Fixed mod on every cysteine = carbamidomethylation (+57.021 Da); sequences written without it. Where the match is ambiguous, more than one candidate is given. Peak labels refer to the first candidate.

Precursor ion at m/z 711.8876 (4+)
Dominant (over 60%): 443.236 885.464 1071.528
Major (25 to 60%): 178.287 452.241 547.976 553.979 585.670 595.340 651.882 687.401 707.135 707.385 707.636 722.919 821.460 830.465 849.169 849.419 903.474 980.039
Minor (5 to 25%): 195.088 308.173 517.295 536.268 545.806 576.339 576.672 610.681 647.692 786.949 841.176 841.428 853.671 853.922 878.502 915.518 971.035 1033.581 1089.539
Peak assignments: none made
Top candidate: no confident match

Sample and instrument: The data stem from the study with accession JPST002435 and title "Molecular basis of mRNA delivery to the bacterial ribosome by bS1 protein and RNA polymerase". Material from Escherichia coli was analysed. Sample conditions: fraction: peptide SEC fraction 6. Protease: trypsin. The instrument was Orbitrap Fusion Lumos, and the fragmentation method was HCD.